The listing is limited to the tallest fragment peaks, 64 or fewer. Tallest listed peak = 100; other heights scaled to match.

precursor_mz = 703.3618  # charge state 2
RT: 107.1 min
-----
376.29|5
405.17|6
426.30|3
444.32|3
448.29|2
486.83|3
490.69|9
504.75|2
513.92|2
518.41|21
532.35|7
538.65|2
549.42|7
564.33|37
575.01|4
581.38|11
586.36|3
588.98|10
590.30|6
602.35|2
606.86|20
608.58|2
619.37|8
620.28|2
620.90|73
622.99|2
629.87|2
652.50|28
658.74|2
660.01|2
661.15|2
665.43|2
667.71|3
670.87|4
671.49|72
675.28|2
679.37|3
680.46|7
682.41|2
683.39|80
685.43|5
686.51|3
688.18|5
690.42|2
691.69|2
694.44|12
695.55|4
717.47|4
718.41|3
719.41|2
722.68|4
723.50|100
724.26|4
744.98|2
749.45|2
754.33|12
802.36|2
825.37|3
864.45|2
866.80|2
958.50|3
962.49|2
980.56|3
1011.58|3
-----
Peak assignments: 444.32 b(2); 564.33 b(8)++; 581.38 b(3); 586.36 y(4); 620.90 b(9)++; 652.50 b(4); 683.39 y(5); 694.44 precursor-H2O++; 723.50 b(5); 754.33 y(6); 825.37 y(7); 980.56 b(7)
Leading candidate: [TMT6plex]-LTHAAPC[Carbamidomethyl]M[Oxidation]LF
Certainty: firm
Precursor mass error: -0.4 ppm
Matched intensity: 56%
Backbone bonds with an ion: 8 of 9
Neutral mass: 1404.709 Da
Order not fixed by the main ion series: L1-T2

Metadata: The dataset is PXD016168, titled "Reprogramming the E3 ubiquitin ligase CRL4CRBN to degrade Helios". The origin of the sample is Homo sapiens. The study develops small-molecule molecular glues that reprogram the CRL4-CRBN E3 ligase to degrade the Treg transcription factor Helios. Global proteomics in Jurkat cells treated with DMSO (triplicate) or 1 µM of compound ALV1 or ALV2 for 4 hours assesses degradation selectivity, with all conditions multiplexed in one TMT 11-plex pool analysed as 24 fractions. Sample conditions: run type: fraction series; strain: Jurkat; material: cells; health: T-cell acute lymphoblastic leukemia cell line; time: 4 hours; tmt channels: vehicle (DMSO) x3, ALV1 1 µM, ALV2 1 µM; fraction: 10. Proteolytic enzyme: trypsin. Spectra were acquired by CID fragmentation; the instrument was Orbitrap Fusion Lumos. Fragment m/z values are accurate only to about 0.5.